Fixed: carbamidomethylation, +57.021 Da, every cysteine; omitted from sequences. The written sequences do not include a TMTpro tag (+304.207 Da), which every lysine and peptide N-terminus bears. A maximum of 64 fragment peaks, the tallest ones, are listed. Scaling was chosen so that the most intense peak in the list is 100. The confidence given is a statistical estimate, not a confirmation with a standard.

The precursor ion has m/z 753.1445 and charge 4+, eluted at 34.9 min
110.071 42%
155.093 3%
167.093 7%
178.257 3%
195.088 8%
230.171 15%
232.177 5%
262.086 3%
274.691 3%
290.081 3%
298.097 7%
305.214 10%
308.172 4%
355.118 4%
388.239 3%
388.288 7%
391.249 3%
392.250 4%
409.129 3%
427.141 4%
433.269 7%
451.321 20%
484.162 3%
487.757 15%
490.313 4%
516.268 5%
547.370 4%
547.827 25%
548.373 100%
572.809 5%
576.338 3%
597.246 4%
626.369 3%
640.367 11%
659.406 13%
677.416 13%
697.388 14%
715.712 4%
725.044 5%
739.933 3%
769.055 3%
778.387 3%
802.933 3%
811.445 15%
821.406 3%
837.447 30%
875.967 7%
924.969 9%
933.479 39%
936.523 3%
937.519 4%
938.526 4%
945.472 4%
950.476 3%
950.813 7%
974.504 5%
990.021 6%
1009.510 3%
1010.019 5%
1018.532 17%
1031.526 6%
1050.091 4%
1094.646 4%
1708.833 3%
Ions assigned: [(451.32, "y1 +K"), (548.37, "y2 +P"), (274.69, "y2^2+"), (677.42, "y3 +E"), (837.45, "y4 +C"), (974.50, "y5 +H"), (487.76, "y5^2+"), (1031.53, "y6 +G"), (516.27, "y6^2+"), (572.81, "y7^2+ +L"), (433.27, "b1 +Q"), (490.31, "b3^2+ +KN"), (1094.65, "b4 +N[Deamidated]"), (547.83, "b4^2+"), (576.34, "b5^2+ +G"), (640.37, "b6^2+ +Q"), (697.39, "b7^2+ +N"), (811.45, "b9^2+ +LD"), (875.97, "b10^2+ +E"), (933.48, "b11^2+ +D"), (990.02, "b12^2+ +L"), (1018.53, "b13^2+ +G"), (725.04, "b14^3+ +H"), (778.39, "b15^3+ +C"), (821.41, "b16^3+ +E"), (659.41, "y3-H2O"), (802.93, "b9-NH3^2+"), (924.97, "b11-NH3^2+"), (1010.02, "b13-NH3^2+"), (167.09, "GH-CO internal"), (195.09, "GH internal"), (262.09, "CE-CO internal"), (290.08, "CE internal"), (298.10, "HC internal"), (308.17, "LGH internal"), (355.12, "GHC internal"), (409.13, "HCE-H2O internal"), (427.14, "HCE internal"), (484.16, "GHCE internal"), (110.07, "imm. H"), (305.21, "cleaved tag")]
Candidates:
#1 QKNN[Deamidated]GQNLDEDLGHCEPK - 0.98
Molecular formula: C108[13C]21H208N30[15N]6O43S; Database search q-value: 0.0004; Protein match: GrpE protein homolog 1, mitochondrial (Grpel1, Q99LP6); Position in protein: 33-50; Taxon: Mus musculus; Measured neutral mass: 3008.549 Da

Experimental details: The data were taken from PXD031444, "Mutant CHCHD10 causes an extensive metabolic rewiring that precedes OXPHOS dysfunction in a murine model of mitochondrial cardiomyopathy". Sample origin: Mus musculus. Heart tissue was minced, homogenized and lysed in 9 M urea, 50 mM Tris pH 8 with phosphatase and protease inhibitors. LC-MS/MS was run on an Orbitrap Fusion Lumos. Recorded for this sample: material: heart. Proteolytic enzyme: trypsin. For these measurements the instrument was Orbitrap Fusion Lumos and fragmentation was done by HCD.